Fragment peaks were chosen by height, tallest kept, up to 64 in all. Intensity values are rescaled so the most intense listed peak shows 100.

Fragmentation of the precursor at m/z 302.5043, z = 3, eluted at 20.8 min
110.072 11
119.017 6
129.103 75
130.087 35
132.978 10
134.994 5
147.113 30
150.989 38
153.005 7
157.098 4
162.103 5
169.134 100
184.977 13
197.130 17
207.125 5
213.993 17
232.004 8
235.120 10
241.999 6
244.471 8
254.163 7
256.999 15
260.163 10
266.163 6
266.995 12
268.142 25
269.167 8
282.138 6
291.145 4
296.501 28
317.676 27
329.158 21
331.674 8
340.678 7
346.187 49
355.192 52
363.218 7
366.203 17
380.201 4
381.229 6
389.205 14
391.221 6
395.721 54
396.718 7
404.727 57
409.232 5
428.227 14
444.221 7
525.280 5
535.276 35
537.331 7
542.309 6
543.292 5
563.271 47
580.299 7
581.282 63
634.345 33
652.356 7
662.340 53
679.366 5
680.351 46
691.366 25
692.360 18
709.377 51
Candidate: PVGDRPHK 99%
Modifications: none | Chemical formula: C39H64N14O11 | Theoretical neutral mass: 904.4879 Da | Matched intensity: 58% | Bonds covered: 6 of 7 | Protein match: Zinc finger protein 3 (ZNF3, P17036) | Organism: Homo sapiens | Residues the ladder does not order: P6-H7
Fragment ions: H immonium = 110.07 | y1-18 = 129.10 | y1-17 = 130.09 | y1 = 147.11 | internal VG = 157.10 | a2 = 169.13 | b2 = 197.13 | internal PH-28 = 207.13 | internal PH = 235.12 | internal RP = 254.16 | y2-18 = 266.16 | y4^2 = 269.17 | parent-18^3 = 296.50 | y5-18^2 = 317.68 | internal GDR = 329.16 | y6-18^2 = 346.19 | y6^2 = 355.19 | y3-18 = 363.22 | b7^2 = 380.20 | y3 = 381.23 | internal RPH = 391.22 | y7-18^2 = 395.72 | y7^2 = 404.73 | internal VGDR = 428.23 | b5 = 525.28 | y4 = 537.33 | y5-18 = 634.35 | y5 = 652.36 | y6-18 = 691.37 | y6 = 709.38

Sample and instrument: This one is from Homo sapiens. Method used for fragmentation: HCD.